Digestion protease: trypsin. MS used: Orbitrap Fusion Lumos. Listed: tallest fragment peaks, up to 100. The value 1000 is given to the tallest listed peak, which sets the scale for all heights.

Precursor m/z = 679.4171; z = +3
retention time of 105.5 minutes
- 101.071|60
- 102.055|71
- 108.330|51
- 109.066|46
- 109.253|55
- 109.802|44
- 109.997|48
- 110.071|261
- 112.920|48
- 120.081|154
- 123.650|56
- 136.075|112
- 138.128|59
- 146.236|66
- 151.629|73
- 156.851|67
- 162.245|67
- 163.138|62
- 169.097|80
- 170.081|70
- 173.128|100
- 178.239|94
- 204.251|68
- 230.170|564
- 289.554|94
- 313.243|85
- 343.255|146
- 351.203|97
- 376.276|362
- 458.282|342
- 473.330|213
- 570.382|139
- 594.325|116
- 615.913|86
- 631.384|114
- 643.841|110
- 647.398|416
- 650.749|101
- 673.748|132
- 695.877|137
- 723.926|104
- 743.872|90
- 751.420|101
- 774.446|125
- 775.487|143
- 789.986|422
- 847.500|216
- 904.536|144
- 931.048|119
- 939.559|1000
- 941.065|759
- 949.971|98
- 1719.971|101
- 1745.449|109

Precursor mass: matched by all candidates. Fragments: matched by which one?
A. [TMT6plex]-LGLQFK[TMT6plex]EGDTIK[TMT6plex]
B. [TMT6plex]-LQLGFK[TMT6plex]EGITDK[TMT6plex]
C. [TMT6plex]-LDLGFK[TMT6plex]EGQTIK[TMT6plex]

Answer: C
Counting the matched b and y ions gives 5 for A, 3 for B and 10 for C.

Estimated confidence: 99%
Labelled peaks: [(101.071, "imm(Q)"), (102.055, "imm(E)"), (120.081, "imm(F)"), (230.170, "whole tag"), (343.255, "b(1)"), (376.276, "y(1)"), (458.282, "b(2)"), (631.384, "b(7)(2+)"), (673.748, "precursor-17(3+)"), (723.926, "b(9)(2+)"), (774.446, "b(10)(2+)"), (775.487, "y(5)"), (789.986, "y(10)(2+)"), (847.500, "y(11)(2+)"), (904.536, "y(6)")]